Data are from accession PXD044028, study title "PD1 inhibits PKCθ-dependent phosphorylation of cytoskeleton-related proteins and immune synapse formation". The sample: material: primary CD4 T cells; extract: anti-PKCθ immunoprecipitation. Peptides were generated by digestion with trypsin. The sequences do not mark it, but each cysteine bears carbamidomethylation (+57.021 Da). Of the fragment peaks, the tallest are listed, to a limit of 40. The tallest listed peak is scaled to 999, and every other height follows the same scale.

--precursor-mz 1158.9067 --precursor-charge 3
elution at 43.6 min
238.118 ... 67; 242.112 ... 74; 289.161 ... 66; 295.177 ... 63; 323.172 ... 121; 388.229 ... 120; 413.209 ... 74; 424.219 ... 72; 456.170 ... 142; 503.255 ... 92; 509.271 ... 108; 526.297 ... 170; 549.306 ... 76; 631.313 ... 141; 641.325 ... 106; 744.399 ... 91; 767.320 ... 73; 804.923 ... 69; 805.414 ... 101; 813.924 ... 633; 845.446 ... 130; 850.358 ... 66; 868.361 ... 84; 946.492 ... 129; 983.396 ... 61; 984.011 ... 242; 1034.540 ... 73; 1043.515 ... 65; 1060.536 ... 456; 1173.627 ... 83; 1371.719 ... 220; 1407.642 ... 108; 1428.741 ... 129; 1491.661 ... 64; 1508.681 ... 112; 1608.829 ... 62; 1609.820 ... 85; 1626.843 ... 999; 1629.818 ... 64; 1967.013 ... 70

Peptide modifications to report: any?
No reportable modification.

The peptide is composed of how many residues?
It has 33 residues.

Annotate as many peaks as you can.
289.161 y2, 388.229 y3, 503.255 y4, 631.313 y5, 744.399 y6, 845.446 y7, 946.492 y8, 1060.536 y9, 1173.627 y10, 1371.719 y12, 1428.741 y13, 1626.843 y15, 813.924 y15 2+, 1967.013 y19, 984.011 y19 2+, 1034.540 y20 2+, 413.209 b4, 526.297 b5, 641.325 b6, 1407.642 b13, 1508.681 b14, 1043.515 y9-NH3, 1608.829 y15-H2O, 1609.820 y15-NH3, 804.923 y15-H2O 2+, 805.414 y15-NH3 2+, 509.271 b5-NH3, 1491.661 b14-NH3, 242.112 int(PGS), 456.170 int(DPEN)

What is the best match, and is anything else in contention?
- GLQNIDPENDPDVTPGSVPTGPTINTTIQDVNR, 99%

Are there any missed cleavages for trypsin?
Count: 0.

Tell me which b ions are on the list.
b4, b5, b6, b13 and b14.

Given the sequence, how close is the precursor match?
The computed m/z is 1158.9043; the error is therefore +2.1 ppm.

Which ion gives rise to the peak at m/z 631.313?
The ion y5 gives the peak at m/z 631.313; it corresponds to the last 5 residues (QDVNR), charge 1+.